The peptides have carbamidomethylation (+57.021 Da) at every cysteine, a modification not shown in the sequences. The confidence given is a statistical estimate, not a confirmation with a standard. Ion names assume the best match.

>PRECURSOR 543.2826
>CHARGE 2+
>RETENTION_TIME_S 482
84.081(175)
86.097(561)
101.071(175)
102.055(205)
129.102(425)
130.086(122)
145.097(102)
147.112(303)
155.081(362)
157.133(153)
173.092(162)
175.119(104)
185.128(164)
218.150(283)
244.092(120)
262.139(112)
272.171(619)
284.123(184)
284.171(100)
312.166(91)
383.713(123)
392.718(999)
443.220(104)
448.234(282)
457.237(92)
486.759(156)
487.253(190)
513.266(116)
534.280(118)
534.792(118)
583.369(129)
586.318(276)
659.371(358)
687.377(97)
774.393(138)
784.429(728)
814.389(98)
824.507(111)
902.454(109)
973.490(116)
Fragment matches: 84.081 immonium K-NH3, 102.055 immonium E, 145.097 a2, 155.081 b2-H2O, 173.092 b2, 175.119 y1, 272.171 y2, 284.123 b3-H2O, 383.713 y7-H2O^2+, 392.718 y7^2+, 448.234 y8-H2O^2+, 457.237 y8^2+, 513.266 int(PGTKE), 534.280 p-H2O^2+, 687.377 y6, 784.429 y7, 814.389 b8
Candidate: ATEPGTKEPR, 99%
Calculated monoisotopic mass: 1084.5513 Da | Precursor error: -0.6 ppm | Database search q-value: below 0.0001 | Protein: Talin-1 (A0A7M7H5R8) | Taxon: Nasonia vitripennis | Order taken from the database: A1-T2, G5-E8

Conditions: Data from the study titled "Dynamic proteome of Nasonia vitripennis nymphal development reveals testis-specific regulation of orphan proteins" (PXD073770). The sample comes from Nasonia vitripennis. Enzyme: trypsin. The data come from Q Exactive HF.